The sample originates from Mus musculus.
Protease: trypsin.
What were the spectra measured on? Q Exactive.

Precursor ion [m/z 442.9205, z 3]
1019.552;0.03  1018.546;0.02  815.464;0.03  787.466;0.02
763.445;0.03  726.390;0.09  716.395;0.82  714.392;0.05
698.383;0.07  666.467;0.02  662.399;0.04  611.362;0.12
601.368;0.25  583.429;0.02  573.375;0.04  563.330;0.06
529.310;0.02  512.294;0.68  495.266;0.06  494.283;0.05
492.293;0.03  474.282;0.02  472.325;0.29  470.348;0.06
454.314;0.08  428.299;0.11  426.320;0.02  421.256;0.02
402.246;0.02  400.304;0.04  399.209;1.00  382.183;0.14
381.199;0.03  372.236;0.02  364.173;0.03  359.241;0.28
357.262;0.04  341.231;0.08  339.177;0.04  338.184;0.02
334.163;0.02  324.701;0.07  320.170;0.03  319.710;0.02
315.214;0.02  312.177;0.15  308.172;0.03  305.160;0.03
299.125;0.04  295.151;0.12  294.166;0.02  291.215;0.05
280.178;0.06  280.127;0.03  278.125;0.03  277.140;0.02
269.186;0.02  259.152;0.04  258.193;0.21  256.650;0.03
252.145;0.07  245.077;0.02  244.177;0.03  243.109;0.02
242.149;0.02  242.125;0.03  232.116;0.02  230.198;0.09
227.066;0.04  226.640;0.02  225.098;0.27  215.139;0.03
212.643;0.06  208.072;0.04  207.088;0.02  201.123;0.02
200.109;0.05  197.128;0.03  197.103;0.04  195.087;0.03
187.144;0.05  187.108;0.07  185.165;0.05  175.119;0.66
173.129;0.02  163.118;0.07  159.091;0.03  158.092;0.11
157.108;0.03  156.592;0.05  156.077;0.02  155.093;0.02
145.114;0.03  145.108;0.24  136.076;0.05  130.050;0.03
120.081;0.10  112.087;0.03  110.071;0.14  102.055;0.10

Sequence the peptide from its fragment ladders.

The neutral mass is 1325.740 Da for the 3+ precursor at m/z 442.9205.

y ladder as read from the C-terminus, with water plus a proton (19.018) as the base:
y1 175.119: +156.101 = R
y2 312.177: +137.058 = H
y3 399.209: +87.032 = S
y4 512.294: +113.085 = L/I
y5 611.362: +99.068 = V
y6 726.390: +115.028 = D
MH+ minus the last y ion: 600.36 = a gap (residues unknown)

b series, read from the N-terminus, starting from a proton (1.007):
b1 258.193: +257.186 = L/I with the terminal +144.10
b2 359.241: +101.048 = T
b3 472.325: +113.084 = L/I
b4 601.368: +129.043 = E
b5 716.395: +115.027 = D
b6 815.464: +99.069 = V

Match: [iTRAQ4plex]-ITLEDVISHR, calculated mass 1325.742 Da. The ladders do not distinguish L from I.

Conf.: almost certain
Ion assignments: 175.119 -> y1, 312.177 -> y2, 156.592 -> y2 2+, 399.209 -> y3, 200.109 -> y3 2+, 512.294 -> y4, 256.650 -> y4 2+, 611.362 -> y5, 726.390 -> y6, 258.193 -> b1, 359.241 -> b2, 472.325 -> b3, 601.368 -> b4, 716.395 -> b5, 815.464 -> b6, 157.108 -> y1-H2O, 158.092 -> y1-NH3, 294.166 -> y2-H2O, 295.151 -> y2-NH3, 381.199 -> y3-H2O, 382.183 -> y3-NH3, 494.283 -> y4-H2O, 495.266 -> y4-NH3, 341.231 -> b2-H2O, 454.314 -> b3-H2O, 698.383 -> b5-H2O, 230.198 -> a1, 573.375 -> a4, 787.466 -> a6, 173.129 -> int(IS-CO), 187.144 -> int(TL-CO), 197.103 -> int(SH-CO), 197.128 -> int(TL-H2O), 201.123 -> int(IS), 207.088 -> int(SH-H2O), 215.139 -> int(TL), 225.098 -> int(SH), 227.066 -> int(ED-H2O), 245.077 -> int(ED), 320.170 -> int(ISH-H2O), 338.184 -> int(ISH), 102.055 -> imm(E), 110.071 -> imm(H), 112.087 -> imm(R-NH3), 145.108 -> intact tag